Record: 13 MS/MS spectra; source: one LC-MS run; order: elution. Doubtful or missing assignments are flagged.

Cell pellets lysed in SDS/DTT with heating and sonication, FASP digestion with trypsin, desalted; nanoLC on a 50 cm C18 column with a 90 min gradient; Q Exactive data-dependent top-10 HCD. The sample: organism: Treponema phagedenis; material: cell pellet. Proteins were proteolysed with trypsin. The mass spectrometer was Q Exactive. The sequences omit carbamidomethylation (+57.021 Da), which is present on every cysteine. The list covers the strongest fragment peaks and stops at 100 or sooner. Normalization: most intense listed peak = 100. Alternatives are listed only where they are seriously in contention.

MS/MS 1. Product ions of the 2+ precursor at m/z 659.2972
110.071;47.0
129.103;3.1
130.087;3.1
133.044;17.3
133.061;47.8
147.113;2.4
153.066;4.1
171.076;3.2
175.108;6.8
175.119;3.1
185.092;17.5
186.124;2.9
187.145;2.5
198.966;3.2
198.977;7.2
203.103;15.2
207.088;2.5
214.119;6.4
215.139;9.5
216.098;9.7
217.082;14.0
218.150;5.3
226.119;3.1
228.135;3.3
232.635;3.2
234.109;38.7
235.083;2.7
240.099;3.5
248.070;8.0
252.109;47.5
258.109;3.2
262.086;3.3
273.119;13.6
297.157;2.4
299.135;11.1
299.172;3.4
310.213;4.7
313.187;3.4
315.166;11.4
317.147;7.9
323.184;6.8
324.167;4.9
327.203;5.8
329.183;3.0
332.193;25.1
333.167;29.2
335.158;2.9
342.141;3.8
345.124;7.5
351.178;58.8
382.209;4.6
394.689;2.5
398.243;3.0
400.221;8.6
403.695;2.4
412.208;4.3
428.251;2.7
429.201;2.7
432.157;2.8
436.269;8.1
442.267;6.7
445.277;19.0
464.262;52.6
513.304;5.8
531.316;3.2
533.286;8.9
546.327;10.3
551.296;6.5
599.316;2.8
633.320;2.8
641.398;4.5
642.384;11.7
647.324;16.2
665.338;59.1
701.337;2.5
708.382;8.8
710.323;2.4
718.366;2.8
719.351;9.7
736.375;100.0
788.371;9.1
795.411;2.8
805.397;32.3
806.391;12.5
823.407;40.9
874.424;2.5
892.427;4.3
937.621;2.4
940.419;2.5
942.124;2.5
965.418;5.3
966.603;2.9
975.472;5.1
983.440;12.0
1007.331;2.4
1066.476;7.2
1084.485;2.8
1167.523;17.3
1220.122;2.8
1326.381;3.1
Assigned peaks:
133.061 → y1 +N
234.109 → y2 +T
335.158 → y3 +T
1066.476 → y10
252.109 → b2 +HN
351.178 → b3 +V
464.262 → b4 +I
551.296 → b5 +S
665.338 → b6 +N
736.375 → b7 +A
823.407 → b8 +S
412.208 → b8++
983.440 → b9 +C
1084.485 → b10 +T
216.098 → y2-H2O
217.082 → y2-NH3
317.147 → y3-H2O
235.083 → b2-NH3
533.286 → b5-H2O
647.324 → b6-H2O
324.167 → b6-H2O++
718.366 → b7-H2O
719.351 → b7-NH3
805.397 → b8-H2O
403.695 → b8-NH3++
1167.523 → b11-H2O
323.184 → a3
436.269 → a4
708.382 → a7
795.411 → a8
175.108 → int. TT-CO
185.092 → int. TT-H2O
186.124 → int. NV-CO
203.103 → int. TT
214.119 → int. NV
248.070 → int. SC
262.086 → int. CT
273.119 → int. SNA
297.157 → int. ISN-H2O
315.166 → int. ISN
327.203 → int. NVI
110.071 → imm H
133.044 → imm C(cam)
Possible peptides:
#1 HNVISNASCTTN (near certain, 99%)
Elemental formula: C51H84N18O21S; Precursor mass error: +1.5 ppm; Specificity: one end was not made by the enzyme

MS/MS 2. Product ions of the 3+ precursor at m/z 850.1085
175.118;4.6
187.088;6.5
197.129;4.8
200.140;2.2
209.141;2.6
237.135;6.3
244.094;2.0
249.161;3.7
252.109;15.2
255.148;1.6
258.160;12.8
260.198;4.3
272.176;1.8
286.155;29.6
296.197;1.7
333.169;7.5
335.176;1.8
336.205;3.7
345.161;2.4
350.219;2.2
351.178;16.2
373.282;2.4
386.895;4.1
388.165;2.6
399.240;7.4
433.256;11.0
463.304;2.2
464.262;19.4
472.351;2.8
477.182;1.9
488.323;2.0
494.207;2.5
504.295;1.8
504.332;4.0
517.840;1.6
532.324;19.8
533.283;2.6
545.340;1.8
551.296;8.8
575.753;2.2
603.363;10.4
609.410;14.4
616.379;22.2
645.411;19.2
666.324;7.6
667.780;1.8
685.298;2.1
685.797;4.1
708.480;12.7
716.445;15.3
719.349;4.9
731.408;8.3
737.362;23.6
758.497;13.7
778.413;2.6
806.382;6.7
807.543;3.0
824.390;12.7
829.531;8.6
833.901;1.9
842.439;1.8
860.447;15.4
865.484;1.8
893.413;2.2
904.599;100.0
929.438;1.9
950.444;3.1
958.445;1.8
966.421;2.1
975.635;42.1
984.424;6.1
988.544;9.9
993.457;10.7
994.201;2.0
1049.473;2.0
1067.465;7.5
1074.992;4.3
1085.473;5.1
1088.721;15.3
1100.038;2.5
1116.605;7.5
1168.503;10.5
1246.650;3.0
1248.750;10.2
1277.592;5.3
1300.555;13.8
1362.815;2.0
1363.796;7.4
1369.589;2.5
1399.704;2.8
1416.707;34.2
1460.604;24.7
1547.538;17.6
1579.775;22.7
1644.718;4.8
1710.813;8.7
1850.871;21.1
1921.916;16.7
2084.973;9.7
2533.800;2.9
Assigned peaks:
260.198 → y2 +LK
373.282 → y3 +I
472.351 → y4 +V
609.410 → y5 +H
708.480 → y6 +V
807.543 → y7 +V
904.599 → y8 +P
975.635 → y9 +A
488.323 → y9++
1088.721 → y10 +L
1248.750 → y11 +C
252.109 → b2 +HN
351.178 → b3 +V
464.262 → b4 +I
551.296 → b5 +S
666.324 → b6 +N(+0.98)
737.362 → b7 +A
824.390 → b8 +S
984.424 → b9 +C
1085.473 → b10 +T
1300.555 → b12 +TN
1460.604 → b13 +C
1644.718 → b15 +LA
333.169 → b3-H2O
533.283 → b5-H2O
719.349 → b7-H2O
806.382 → b8-H2O
966.421 → b9-H2O
1067.465 → b10-H2O
1168.503 → b11-H2O
1921.916 → b18-H2O
197.129 → int. PV
209.141 → int. VH-CO
237.135 → int. VH
296.197 → int. PVV
336.205 → int. VVH
345.161 → int. CLA
350.219 → int. HVI
388.165 → int. NCL
433.256 → int. PVVH
463.304 → int. HVIL
532.324 → int. PVVHV
645.411 → int. PVVHVI
Possible peptides:
#1 HNVISN(+0.98)ASCTTNCLAPVVHVILK (near certain, 99%)
Elemental formula: C109H182N32O34S2; Precursor mass error: +3.9 ppm

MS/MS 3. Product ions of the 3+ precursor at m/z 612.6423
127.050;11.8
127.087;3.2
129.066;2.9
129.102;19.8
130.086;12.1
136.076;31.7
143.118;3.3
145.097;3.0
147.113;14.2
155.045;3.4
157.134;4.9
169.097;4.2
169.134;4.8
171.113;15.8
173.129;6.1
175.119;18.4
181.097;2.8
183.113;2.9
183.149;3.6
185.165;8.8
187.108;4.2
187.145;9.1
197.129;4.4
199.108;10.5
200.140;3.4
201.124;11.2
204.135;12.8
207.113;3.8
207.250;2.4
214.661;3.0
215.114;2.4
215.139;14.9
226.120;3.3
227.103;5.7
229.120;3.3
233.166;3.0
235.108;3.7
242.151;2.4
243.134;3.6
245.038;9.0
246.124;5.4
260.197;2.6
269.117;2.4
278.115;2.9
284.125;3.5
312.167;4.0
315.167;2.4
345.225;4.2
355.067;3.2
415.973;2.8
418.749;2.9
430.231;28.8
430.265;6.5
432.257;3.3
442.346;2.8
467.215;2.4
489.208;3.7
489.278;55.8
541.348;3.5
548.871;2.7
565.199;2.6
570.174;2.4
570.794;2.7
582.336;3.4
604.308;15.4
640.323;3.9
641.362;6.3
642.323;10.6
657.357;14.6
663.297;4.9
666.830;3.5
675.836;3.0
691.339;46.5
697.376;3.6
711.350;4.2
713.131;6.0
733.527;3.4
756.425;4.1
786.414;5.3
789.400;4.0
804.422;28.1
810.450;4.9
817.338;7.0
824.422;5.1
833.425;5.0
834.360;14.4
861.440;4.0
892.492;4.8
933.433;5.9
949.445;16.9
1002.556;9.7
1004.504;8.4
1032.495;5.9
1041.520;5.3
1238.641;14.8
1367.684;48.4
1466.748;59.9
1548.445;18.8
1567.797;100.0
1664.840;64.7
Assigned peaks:
175.119 → y1 +R
345.225 → y3 +LG
432.257 → y4 +S
489.278 → y5 +G
604.308 → y6 +D
691.339 → y7 +S
804.422 → y8 +L
1002.556 → y10 +VV
1238.641 → y12 +VD(+21.98)
1367.684 → y13 +E
1466.748 → y14 +V
1567.797 → y15 +T
1664.840 → y16 +P
834.360 → b8
933.433 → b9 +V
1032.495 → b10 +V
215.114 → y2-NH3
786.414 → y8-H2O
675.836 → y13-NH3++
824.422 → y16-NH3++
155.045 → b2-NH3
817.338 → b8-NH3
1004.504 → a10
143.118 → int. LG-CO
171.113 → int. LG
173.129 → int. TV-CO
181.097 → int. PT-H2O
183.113 → int. TV-H2O
199.108 → int. PT
201.124 → int. TV
229.120 → int. VE
315.167 → int. GSLG
663.297 → int. PTVEVD(+21.98)
Possible peptides:
#1 GNPTVEVDVVLSDGSLGR with a sodium ion in place of a proton (+21.982 Da); the site is not settled (very likely, 90%)

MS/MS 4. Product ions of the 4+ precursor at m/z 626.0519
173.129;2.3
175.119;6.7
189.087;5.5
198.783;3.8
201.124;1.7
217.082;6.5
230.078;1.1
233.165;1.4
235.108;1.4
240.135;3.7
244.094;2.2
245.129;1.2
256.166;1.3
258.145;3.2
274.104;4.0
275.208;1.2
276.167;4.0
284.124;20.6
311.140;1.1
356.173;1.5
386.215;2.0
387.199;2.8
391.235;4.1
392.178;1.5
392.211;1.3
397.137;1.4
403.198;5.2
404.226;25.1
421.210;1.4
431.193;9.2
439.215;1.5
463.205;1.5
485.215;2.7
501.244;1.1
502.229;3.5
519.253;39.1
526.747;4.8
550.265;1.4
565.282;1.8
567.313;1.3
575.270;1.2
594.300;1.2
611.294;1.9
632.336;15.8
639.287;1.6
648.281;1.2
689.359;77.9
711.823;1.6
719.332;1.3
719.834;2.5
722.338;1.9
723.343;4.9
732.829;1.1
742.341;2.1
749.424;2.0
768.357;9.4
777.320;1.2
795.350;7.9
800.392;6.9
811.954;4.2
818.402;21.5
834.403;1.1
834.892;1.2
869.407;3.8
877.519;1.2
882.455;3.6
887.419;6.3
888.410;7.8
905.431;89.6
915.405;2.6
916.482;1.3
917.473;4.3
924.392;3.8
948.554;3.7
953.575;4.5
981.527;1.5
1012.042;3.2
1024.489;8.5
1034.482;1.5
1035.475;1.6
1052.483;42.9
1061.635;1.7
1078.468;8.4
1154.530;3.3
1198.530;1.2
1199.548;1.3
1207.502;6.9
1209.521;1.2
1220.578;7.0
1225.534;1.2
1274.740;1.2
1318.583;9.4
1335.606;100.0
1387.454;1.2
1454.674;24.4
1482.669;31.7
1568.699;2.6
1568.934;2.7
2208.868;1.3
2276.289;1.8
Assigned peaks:
175.119 → y1 +R
276.167 → y2 +T
404.226 → y3 +Q
519.253 → y4 +D
632.336 → y5 +L
689.359 → y6 +G
818.402 → y7 +E
258.145 → b2 +KE
421.210 → b3 +Y
768.357 → b6 +FEA
1052.483 → b8 +HF
526.747 → b8++
575.270 → b9++ +P
1220.578 → b10 +A
1335.606 → b11 +D
1482.669 → b12 +F
742.341 → b19+++
386.215 → y3-H2O
387.199 → y3-NH3
501.244 → y4-H2O
502.229 → y4-NH3
800.392 → y7-H2O
888.410 → y8-NH3
240.135 → b2-H2O
403.198 → b3-H2O
550.265 → b4-H2O
1034.482 → b8-H2O
1318.583 → b11-NH3
732.829 → b12-H2O++
1154.530 → b20-H2O++
1024.489 → a8
1454.674 → a12
173.129 → int. IS-CO
189.087 → int. SE-CO
201.124 → int. IS
217.082 → int. SE
244.094 → int. DQ
245.129 → int. FP
274.104 → int. SEG
284.124 → int. PAD
311.140 → int. YF
356.173 → int. AHF
431.193 → int. FPAD
485.215 → int. FEAH
Possible peptides:
#1 KEYFEAHFPADFISEGLDQTR at M+1 (near certain, 99%)
Elemental formula: C114H162N28O36

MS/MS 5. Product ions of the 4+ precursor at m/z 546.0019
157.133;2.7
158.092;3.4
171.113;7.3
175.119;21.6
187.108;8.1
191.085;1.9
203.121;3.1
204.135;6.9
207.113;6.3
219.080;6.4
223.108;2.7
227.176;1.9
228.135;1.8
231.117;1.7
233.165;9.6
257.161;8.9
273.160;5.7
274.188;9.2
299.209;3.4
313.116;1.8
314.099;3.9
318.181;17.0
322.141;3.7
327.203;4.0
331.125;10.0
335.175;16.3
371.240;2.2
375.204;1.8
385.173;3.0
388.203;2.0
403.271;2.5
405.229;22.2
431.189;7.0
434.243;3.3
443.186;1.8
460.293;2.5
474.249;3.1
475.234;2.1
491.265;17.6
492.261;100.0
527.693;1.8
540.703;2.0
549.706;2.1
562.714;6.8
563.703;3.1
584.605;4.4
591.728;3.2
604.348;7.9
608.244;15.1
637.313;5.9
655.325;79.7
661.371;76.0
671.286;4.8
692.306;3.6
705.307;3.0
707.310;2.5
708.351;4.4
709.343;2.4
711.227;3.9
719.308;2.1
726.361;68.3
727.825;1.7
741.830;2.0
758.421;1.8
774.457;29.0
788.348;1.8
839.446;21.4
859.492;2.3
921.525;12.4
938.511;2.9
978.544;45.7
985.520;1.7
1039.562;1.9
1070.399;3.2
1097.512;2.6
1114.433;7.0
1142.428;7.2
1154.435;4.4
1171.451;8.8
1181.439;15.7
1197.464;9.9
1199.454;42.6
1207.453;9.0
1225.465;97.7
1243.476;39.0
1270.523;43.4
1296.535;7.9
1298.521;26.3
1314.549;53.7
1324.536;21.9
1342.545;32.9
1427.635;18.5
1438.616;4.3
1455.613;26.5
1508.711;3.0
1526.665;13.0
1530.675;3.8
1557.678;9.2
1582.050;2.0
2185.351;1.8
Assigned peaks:
175.119 → y1 +R
274.188 → y2 +V
405.229 → y3 +M
492.261 → y4 +S
655.325 → y5 +Y
726.361 → y6 +A
839.446 → y7 +L
938.511 → y8 +V
1039.562 → y9 +T
331.125 → b3 +TND
711.227 → b7
1142.428 → b12
1243.476 → b13 +T
1342.545 → b14 +V
1526.665 → b16 +LA
158.092 → y1-NH3
257.161 → y2-NH3
388.203 → y3-NH3
474.249 → y4-H2O
475.234 → y4-NH3
637.313 → y5-H2O
708.351 → y6-H2O
313.116 → b3-H2O
314.099 → b3-NH3
1225.465 → b13-H2O
1324.536 → b14-H2O
1114.433 → a12
1314.549 → a14
171.113 → int. VA
191.085 → int. SM-CO
203.121 → int. MV-CO
219.080 → int. SM
228.135 → int. VAG
231.117 → int. MV
322.141 → int. AYS
Possible peptides:
#1 TNDVAGDGTTTATVLAYSMVR with a calcium ion in place of two protons (+37.947 Da) (unlocalised) (very likely, 90%)

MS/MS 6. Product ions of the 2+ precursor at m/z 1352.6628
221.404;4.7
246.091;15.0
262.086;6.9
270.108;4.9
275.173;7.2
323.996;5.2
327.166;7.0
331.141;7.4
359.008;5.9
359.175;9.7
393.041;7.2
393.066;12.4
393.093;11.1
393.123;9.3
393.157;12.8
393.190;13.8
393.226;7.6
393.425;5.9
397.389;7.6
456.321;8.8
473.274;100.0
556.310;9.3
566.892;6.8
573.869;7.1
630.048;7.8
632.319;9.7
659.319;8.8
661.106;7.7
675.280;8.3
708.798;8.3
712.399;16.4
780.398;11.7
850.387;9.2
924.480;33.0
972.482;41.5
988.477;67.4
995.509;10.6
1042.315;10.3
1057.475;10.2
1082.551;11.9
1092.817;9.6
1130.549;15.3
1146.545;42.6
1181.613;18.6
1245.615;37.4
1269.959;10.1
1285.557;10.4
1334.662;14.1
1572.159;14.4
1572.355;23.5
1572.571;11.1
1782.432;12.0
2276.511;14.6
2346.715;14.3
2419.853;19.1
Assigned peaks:
473.274 → y4
988.477 → y9
1146.545 → y11 +SA
1245.615 → y12 +V
246.091 → b2 +NM
359.175 → b3 +I
659.319 → b7
556.310 → y5-CH4SO
712.399 → y7-CH4SO
924.480 → y9-CH4SO
1082.551 → y11-CH4SO
1181.613 → y12-CH4SO
270.108 → int. PDG
327.166 → int. PQT
331.141 → int. AQM
Possible peptides:
#1 NMITGAAQMDGGVLVVSAPDGVM(+15.99)PQTK at M+1 (very likely, 85%)
#2 something unlisted (long shot, 15%)
Elemental formula: C113H191N31O39S3

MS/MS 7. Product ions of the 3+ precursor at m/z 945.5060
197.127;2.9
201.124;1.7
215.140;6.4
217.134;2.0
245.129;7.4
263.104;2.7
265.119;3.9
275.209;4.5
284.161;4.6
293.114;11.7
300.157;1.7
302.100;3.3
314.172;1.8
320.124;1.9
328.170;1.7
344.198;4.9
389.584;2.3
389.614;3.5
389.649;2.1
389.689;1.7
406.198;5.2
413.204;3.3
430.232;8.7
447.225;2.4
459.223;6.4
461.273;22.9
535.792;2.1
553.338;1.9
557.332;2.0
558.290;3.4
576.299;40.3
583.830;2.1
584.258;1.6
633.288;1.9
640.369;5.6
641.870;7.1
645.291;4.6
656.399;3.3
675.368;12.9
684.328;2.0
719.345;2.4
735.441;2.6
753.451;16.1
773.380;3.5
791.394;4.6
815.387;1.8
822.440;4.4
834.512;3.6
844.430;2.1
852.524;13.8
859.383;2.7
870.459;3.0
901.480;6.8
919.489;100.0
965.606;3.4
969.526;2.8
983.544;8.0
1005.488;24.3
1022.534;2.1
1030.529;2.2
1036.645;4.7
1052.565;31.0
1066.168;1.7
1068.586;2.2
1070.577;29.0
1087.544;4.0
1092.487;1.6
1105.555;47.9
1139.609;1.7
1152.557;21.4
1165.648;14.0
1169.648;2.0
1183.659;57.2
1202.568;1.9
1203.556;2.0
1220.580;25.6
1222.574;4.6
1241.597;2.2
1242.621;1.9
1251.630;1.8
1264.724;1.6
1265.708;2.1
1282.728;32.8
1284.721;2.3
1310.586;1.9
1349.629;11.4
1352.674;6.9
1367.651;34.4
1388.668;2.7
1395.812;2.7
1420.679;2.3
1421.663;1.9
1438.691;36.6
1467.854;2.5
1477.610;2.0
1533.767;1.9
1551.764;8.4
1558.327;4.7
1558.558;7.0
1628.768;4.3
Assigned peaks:
275.209 → y2 +KK
461.273 → y4 +GE
576.299 → y5 +N(+0.98)
675.368 → y6 +V
822.440 → y7 +F
919.489 → y8 +P
1105.555 → y10 +GE
1220.580 → y11 +D
1367.651 → y12 +F
684.328 → y12++
1438.691 → y13 +A
1551.764 → y14 +L
215.140 → b2 +IT
870.459 → b8
983.544 → b9 +L
1070.577 → b10 +S
535.792 → b10++
1183.659 → b11 +L
1282.728 → b12 +V
641.870 → b12++
1395.812 → b13 +L
558.290 → y5-H2O
901.480 → y8-H2O
1030.529 → y9-H2O
1087.544 → y10-H2O
1202.568 → y11-H2O
1203.556 → y11-NH3
1349.629 → y12-H2O
1420.679 → y13-H2O
1421.663 → y13-NH3
1533.767 → y14-H2O
197.127 → b2-H2O
284.161 → b3-H2O
413.204 → b4-H2O
1052.565 → b10-H2O
1165.648 → b11-H2O
1264.724 → b12-H2O
1265.708 → b12-NH3
201.124 → int. LS
217.134 → int. PF-CO
245.129 → int. PF
263.104 → int. FD
302.100 → int. DGE
320.124 → int. FDG
344.198 → int. PFV
447.225 → int. LAFD
459.223 → int. PFVN(+0.98)
553.338 → int. PVKDL
640.369 → int. PVKDLS
645.291 → int. PFVN(+0.98)GE
Possible peptides:
#1 ITSEPVKDLSLVLAFDGEPFVN(+0.98)GEKK at M+1 (very likely, 90%)
Elemental formula: C129H205N29O42

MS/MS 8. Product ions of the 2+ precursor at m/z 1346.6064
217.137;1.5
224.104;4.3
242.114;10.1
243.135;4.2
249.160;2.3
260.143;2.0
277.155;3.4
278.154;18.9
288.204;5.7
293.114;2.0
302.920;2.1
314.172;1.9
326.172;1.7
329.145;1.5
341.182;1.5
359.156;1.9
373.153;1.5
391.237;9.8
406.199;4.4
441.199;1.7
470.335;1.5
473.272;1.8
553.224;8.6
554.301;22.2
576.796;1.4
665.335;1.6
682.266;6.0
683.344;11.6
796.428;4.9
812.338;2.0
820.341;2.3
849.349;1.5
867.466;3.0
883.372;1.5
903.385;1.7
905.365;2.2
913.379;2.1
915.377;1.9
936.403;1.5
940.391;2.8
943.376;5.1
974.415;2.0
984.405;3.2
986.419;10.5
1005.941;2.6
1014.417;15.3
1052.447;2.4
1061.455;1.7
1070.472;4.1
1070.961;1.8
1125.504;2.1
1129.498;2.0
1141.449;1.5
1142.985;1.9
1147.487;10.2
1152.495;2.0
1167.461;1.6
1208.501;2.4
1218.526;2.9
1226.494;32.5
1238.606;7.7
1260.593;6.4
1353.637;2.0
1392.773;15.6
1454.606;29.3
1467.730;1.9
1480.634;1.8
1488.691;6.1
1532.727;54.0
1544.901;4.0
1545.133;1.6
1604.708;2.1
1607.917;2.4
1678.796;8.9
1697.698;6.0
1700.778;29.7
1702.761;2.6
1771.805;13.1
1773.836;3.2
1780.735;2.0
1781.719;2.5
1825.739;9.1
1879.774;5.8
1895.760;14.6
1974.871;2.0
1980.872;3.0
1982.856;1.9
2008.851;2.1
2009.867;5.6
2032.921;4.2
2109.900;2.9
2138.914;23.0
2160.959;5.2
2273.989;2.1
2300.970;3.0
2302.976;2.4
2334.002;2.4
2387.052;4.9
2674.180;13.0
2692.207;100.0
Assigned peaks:
278.154 → y2 +MK
391.237 → y3 +I
554.301 → y4 +Y
683.344 → y5 +E
796.428 → y6 +L
867.466 → y7 +A
1238.606 → y10 +NEQ
1353.637 → y11 +D
1678.796 → y14 +PDL
553.224 → b6
682.266 → b7 +E
943.376 → b10 +GGF
1014.417 → b11 +A
1226.494 → b13 +PD
1454.606 → b15 +LD
1697.698 → b17 +NE
1825.739 → b18 +Q
2009.867 → b20 +AL
2138.914 → b21 +E
260.143 → y2-H2O
665.335 → y5-H2O
242.114 → b3-H2O
341.182 → b4-H2O
1879.774 → b19-NH3
915.377 → a10
986.419 → a11
2692.207 → precursor
314.172 → int. ALE
326.172 → int. PDL
329.145 → int. EQA
406.199 → int. LEY
441.199 → int. PDLD
Possible peptides:
#1 ATSVGDEGGFAPDLDNEQALEYIMK + a sodium ion in place of a proton (+21.982 Da) (site open) (very likely, 90%)

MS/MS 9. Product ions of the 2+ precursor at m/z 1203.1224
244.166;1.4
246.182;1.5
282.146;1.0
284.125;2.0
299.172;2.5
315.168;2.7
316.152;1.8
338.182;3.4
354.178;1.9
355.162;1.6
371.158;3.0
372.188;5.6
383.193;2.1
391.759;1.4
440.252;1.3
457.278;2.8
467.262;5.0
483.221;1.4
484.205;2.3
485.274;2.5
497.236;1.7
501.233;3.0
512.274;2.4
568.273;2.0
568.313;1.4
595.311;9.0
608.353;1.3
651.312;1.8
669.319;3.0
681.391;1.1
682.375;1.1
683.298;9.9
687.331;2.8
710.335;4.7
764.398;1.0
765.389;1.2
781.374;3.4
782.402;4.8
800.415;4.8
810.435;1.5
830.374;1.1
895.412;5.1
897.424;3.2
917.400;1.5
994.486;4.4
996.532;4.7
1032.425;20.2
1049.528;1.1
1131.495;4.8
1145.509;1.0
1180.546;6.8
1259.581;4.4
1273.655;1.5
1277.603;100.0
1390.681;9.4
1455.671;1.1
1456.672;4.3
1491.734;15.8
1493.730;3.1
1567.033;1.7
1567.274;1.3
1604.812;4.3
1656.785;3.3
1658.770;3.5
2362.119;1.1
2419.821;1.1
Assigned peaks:
246.182 → y2 +VK
595.311 → y5 +FSD
710.335 → y6 +D
781.374 → y7 +A
895.412 → y8 +N
994.486 → y9 +V
1180.546 → y11 +GE
1277.603 → y12 +P
1390.681 → y13 +I
1491.734 → y14 +T
1604.812 → y15 +I
315.168 → b3 +SVQ
372.188 → b4 +G
485.274 → b5 +I
687.331 → b7 +SD
800.415 → b8 +L
1259.581 → y12-H2O
354.178 → b4-H2O
355.162 → b4-NH3
467.262 → b5-H2O
669.319 → b7-H2O
782.402 → b8-H2O
996.532 → b10-H2O
457.278 → a5
284.125 → int. PGE
299.172 → int. QGI
316.152 → int. ISD
383.193 → int. PGEV
497.236 → int. PGEVN
568.273 → int. PGEVNA
Possible peptides:
#1 SVQGISDLITIPGEVNADFSDVK at M+1 (near certain, 99%)
Elemental formula: C105H170N26O38

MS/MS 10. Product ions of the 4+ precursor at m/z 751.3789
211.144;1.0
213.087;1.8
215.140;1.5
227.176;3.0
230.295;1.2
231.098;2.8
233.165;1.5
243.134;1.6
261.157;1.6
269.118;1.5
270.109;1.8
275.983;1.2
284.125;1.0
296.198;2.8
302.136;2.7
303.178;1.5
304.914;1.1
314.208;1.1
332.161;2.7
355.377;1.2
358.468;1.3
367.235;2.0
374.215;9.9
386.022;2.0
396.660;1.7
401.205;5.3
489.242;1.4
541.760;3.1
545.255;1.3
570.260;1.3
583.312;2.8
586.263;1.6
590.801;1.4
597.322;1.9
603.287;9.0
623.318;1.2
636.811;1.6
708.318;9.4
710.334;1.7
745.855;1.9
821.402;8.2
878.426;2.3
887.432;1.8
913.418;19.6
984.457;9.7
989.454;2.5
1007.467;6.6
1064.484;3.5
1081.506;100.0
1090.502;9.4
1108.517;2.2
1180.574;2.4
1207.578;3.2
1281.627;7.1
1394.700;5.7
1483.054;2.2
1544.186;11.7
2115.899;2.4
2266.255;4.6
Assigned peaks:
303.178 → y2 +QR
374.215 → y3 +A
489.242 → y4 +D
603.287 → y5 +N
913.418 → y7 +YF
984.457 → y8 +A
1081.506 → y9 +P
1180.574 → y10 +V
1281.627 → y11 +T
1394.700 → y12 +I
545.255 → b5
708.318 → b6 +Y
821.402 → b7 +L
878.426 → b8 +G
1007.467 → b9 +E
1108.517 → b10 +T
1207.578 → b11 +V
586.263 → y5-NH3
1064.484 → y9-NH3
989.454 → b9-H2O
1090.502 → b10-H2O
710.334 → b13-H2O++
745.855 → b14-H2O++
213.087 → int. ET-H2O
215.140 → int. IT
231.098 → int. ET
284.125 → int. TAE-H2O
296.198 → int. VIT-H2O
302.136 → int. TAE
314.208 → int. VIT
332.161 → int. PAY
401.205 → int. LGET
Possible peptides:
#1 KTAEDYLGETVTEAVITVPAYFNDAQR at M+1 (near certain, 99%)
Elemental formula: C133H205N33O46

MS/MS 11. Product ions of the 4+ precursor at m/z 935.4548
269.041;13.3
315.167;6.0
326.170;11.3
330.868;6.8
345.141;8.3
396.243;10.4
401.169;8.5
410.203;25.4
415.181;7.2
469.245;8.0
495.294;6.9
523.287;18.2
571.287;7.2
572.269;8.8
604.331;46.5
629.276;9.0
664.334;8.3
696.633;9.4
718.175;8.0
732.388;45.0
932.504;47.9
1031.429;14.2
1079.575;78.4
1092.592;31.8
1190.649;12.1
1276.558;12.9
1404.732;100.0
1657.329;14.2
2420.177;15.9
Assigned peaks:
604.331 → y5
732.388 → y6 +Q
932.504 → y8 +SI
1079.575 → y9 +F
1404.732 → y12 +PDI
415.181 → b4
629.276 → b6 +VD
1276.558 → b12
1031.429 → b10-H2O
315.167 → int. SVQ
326.170 → int. PDI
345.141 → int. QDT
401.169 → int. ADDV
Possible peptides:
#1 IADDVDFEGSVQMLQDTINQNPDIFSIQSEQLK at M+1 (very likely, 85%)
#2 something unlisted (long shot, 15%)
Elemental formula: C161H253N41O59S

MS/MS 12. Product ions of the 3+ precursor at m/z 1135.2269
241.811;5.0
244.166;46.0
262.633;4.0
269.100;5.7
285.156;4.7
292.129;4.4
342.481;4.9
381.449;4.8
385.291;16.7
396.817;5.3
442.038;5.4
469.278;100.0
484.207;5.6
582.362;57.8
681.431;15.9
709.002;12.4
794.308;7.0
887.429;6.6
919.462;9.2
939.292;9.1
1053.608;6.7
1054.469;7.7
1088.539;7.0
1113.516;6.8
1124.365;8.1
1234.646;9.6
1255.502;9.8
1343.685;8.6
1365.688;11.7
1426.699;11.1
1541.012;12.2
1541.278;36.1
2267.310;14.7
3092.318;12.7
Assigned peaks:
244.166 → y2 +PK
469.278 → y4 +PQ
582.362 → y5 +I
681.431 → y6 +V
292.129 → b2 +YQ
1255.502 → b11
Possible peptides:
#1 YQADEGEFSVEPIIIDGIDEEEEIVIPQPK at M+2 (toss-up, 60%)
#2 something unlisted (toss-up, 40%)

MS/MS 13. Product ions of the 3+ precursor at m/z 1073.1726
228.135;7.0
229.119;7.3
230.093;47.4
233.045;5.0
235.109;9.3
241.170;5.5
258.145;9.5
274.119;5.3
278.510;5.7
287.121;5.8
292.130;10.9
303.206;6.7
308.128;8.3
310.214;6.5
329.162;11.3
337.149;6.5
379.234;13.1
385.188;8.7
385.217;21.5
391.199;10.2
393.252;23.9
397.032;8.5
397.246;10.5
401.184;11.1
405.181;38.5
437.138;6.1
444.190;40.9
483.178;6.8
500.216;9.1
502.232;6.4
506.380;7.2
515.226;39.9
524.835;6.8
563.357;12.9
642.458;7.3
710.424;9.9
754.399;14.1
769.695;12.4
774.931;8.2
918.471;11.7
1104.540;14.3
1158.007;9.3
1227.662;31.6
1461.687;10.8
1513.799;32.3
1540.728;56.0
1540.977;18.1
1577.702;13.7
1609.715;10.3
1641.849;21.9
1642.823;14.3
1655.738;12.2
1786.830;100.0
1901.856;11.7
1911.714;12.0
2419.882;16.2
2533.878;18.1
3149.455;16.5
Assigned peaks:
918.471 → y8
1104.540 → y9 +W
1461.687 → y12 +QND
1786.830 → y15 +PLD
1901.856 → y16 +D
230.093 → b1 +(+43.01)-W
329.162 → b2 +V
444.190 → b3 +D
515.226 → b4 +A
292.130 → int. GYA
310.214 → int. PIV
397.246 → int. PIVS
Possible peptides:
#1 (+43.01)-WVDAYPIVSIEDPLDQNDWEGYAHITK (toss-up, 40%)
#2 something unlisted (toss-up, 60%)